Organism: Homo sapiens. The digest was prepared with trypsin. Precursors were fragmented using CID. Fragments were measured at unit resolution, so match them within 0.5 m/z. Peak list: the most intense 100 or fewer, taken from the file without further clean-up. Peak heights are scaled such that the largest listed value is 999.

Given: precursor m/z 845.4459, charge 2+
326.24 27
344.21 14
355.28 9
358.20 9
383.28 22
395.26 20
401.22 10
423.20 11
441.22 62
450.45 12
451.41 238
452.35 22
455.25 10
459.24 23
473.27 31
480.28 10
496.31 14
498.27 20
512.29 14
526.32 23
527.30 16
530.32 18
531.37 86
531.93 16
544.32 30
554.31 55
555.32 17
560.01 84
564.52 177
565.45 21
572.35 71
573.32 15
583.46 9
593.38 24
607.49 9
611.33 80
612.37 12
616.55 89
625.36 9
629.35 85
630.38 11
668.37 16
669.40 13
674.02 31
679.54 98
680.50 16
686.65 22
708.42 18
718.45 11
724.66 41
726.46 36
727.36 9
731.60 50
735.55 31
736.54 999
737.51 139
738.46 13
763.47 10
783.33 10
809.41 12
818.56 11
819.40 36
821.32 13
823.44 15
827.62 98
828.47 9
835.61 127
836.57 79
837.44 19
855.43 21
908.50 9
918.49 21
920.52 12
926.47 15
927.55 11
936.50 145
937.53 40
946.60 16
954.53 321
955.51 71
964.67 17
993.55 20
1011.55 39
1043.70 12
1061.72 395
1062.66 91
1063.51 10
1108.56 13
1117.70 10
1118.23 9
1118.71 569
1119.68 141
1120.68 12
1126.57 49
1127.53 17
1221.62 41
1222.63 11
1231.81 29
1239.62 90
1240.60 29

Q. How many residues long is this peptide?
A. 13 amino acid residues.

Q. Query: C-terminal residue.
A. K = lysine.

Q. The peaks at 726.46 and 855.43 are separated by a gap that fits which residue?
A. It works out to 128.97, which fits glutamate (E) (residue mass 129.04).

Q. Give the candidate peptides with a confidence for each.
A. EVDDLGPEVGDIK(tmtpro), probability 0.99

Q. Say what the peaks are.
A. 326.24 = b3-H2O, 441.22 = b4-H2O, 451.41 = y1, 452.35 = y1 isotope, 459.24 = b4, 531.37 = y7²⁺, 544.32 = a5, 554.31 = b5-H2O, 555.32 = b5-H2O isotope, 560.01 = y8²⁺, 564.52 = y2, 565.45 = y2 isotope, 572.35 = b5, 573.32 = b5 isotope, 611.33 = b6-H2O, 612.37 = b6-H2O isotope, 616.55 = y9²⁺, 629.35 = b6, 630.38 = b6 isotope, 674.02 = y10²⁺, 679.54 = y3, 680.50 = y3 isotope, 726.46 = b7, 727.36 = b7 isotope, 731.60 = y11²⁺, 736.54 = y4, 737.51 = y4 isotope, 835.61 = y5, 855.43 = b8, 936.50 = b9-H2O, 954.53 = b9, 955.51 = b9 isotope, 1011.55 = b10, 1061.72 = y7, 1062.66 = y7 isotope, 1118.71 = y8, 1119.68 = y8 isotope, 1126.57 = b11, 1127.53 = b11 isotope, 1221.62 = b12-H2O, 1222.63 = b12-H2O isotope, 1231.81 = y9, 1239.62 = b12, 1240.60 = b12 isotope

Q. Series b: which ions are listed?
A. b4, b5, b6, b7, b8, b9, b10, b11 and b12.

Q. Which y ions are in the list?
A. y1, y2, y3, y4, y5, y7, y8, y9, y10 and y11.

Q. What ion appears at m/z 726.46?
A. It is b7 at m/z 726.46: the first 7 residues (EVDDLGP), charge 1+.

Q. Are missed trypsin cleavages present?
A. None.